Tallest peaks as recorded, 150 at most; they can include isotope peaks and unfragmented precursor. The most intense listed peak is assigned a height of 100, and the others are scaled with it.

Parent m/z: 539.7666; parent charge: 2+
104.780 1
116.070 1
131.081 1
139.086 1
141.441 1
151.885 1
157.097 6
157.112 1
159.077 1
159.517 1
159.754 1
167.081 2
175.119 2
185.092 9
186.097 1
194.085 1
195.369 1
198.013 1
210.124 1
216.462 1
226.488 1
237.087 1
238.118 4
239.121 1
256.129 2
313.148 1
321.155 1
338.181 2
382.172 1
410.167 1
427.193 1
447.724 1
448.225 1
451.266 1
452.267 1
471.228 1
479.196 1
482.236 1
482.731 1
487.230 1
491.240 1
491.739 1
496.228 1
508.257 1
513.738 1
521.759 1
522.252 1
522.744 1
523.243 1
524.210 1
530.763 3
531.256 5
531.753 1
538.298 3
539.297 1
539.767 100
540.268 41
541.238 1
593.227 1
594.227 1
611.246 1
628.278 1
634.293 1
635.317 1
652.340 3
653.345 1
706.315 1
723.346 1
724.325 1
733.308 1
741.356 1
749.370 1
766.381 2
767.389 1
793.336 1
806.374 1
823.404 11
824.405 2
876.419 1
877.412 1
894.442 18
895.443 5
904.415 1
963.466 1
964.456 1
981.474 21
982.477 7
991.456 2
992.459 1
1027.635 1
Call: PSAGNNSLYR (high, 99%)
Modifications: none
Calculated monoisotopic mass: 1077.5203 Da
Error: -1.6 ppm
Explained intensity: 95%
Measured neutral mass: 1077.519 Da
Order not fixed by the main ion series: N6-S7
Peak assignments: y1 at 175.119, y2 at 338.181, y3 at 451.266, y5 at 652.340, y6 at 766.381, y7 at 823.404, y8 at 894.442, y8^2+ at 447.724, y9 at 981.474, y9^2+ at 491.240, b2 at 185.092, b3 at 256.129, b4 at 313.148, b5 at 427.193, b8 at 741.356, b9 at 904.415, y2-NH3 at 321.155, y5-NH3 at 635.317, y7-NH3 at 806.374, y8-NH3 at 877.412, y9-H2O at 963.466, y9-NH3 at 964.456, y9-H2O^2+ at 482.236, y9-NH3^2+ at 482.731, b2-H2O at 167.081, b3-H2O at 238.118, b5-NH3 at 410.167, b6-NH3 at 524.210, b7-NH3 at 611.246, b8-H2O at 723.346, b8-NH3 at 724.325, a2 at 157.097, a9 at 876.419, precursor-H2O^2+ at 530.763, precursor-NH3^2+ at 531.256, precursor^2+ at 539.767, int. SA-CO at 131.081, int. SA at 159.077, b2 13C at 186.097, b3-H2O 13C at 239.121, y8^2+ 13C at 448.225, y3 13C at 452.267, y9^2+ 13C at 491.739, precursor-NH3^2+ 13C at 531.753, precursor^2+ 13C at 540.268, y5 13C at 653.345, y6 13C at 767.389, y7 13C at 824.405, y8 13C at 895.443, y9 13C at 982.477

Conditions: Experimental condition: run type: standard. Fragmentation mode: HCD. Source: synthetic peptides.